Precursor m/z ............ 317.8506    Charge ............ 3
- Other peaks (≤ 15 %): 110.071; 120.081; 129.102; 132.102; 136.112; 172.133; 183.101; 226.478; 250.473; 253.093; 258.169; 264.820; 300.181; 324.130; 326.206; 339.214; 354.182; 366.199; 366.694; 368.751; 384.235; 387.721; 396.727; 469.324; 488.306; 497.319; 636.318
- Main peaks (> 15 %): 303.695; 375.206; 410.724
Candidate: IRNLHDAL (0.98)
Modifications: none
Elemental formula: C41H70N14O12
Precursor mass error: +0.2 ppm
Intensity explained: 64%
Cleavages seen: 4 of 7
Protein: Elongator complex protein 3 (ELP3, Q9H9T3)
Protein positions: 186-193
Protein's organism: Homo sapiens
Residues the ladder does not order: I1-N3, H5-D6
Peak identities: Imm-H = 110.07; y1 = 132.10; internal HD = 253.09; internal HDA = 324.13; b6-H2O++ = 366.20; b6-NH3++ = 366.69; b6++ = 375.21; b3 = 384.24; b7++ = 410.72; a4 = 469.32; b4 = 497.32

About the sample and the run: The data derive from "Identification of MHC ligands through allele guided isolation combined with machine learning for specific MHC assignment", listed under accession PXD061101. Biological source: Homo sapiens. Experimental condition: strain: LP-1; material: cell line MHC class I immunopeptides; extract: 50% acetonitrile C18 elution. The analysis was done without digesting the sample with a protease. Peptides were fragmented with HCD and the spectra were recorded on Q Exactive.